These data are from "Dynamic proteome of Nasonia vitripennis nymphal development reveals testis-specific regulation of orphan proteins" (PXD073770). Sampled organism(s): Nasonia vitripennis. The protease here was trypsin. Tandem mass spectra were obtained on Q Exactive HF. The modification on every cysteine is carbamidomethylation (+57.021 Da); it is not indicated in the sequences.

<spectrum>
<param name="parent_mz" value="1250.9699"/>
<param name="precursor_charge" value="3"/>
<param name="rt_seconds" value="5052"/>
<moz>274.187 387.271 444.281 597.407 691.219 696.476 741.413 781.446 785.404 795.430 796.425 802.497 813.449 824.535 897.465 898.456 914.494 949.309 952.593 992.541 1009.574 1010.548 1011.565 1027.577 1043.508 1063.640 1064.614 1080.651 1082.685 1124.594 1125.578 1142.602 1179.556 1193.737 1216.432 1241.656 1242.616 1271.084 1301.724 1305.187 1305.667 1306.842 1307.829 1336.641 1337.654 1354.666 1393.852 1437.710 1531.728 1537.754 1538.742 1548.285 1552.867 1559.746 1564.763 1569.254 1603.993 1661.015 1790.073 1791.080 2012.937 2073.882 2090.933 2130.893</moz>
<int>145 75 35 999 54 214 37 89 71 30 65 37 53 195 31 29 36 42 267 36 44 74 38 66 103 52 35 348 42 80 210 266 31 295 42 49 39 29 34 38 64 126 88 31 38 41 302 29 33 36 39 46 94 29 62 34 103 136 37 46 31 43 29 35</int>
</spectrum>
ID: QTKPTTGVTLDPDSM[Oxidation]EDEEGPISLLQQQVPLIVR (very high)
Modified residues: oxidation on M15; Monoisotopic mass: 3749.9033 Da; Intensity explained: 72%; Bonds covered: 15 of 33; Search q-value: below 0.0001; Organism: Nasonia vitripennis; Order not shown by the fragments: Q1-V8, P12-E19, P21-I22, S23-L24, P30-L31, V33-R34
Peak annotations: 274.187 y(2); 387.271 y(3); 597.407 y(5); 691.219 internal PDSM[Oxidation]ED; 696.476 y(6); 795.430 b(8)-H2O; 796.425 b(8)-NH3; 802.497 y(14)²⁺; 813.449 b(8); 824.535 y(7); 897.465 b(9)-NH3; 914.494 b(9); 952.593 y(8); 1009.574 b(10)-H2O; 1010.548 b(10)-NH3; 1027.577 b(10); 1080.651 y(9); 1124.594 b(11)-H2O; 1125.578 b(11)-NH3; 1142.602 b(11); 1193.737 y(10); 1271.084 b(24)-NH3²⁺; 1337.654 b(13)-NH3; 1393.852 y(12); 1569.254 b(29)-NH3²⁺; 1603.993 y(14); 1661.015 y(15); 2073.882 b(19)-NH3; 2130.893 b(20)-NH3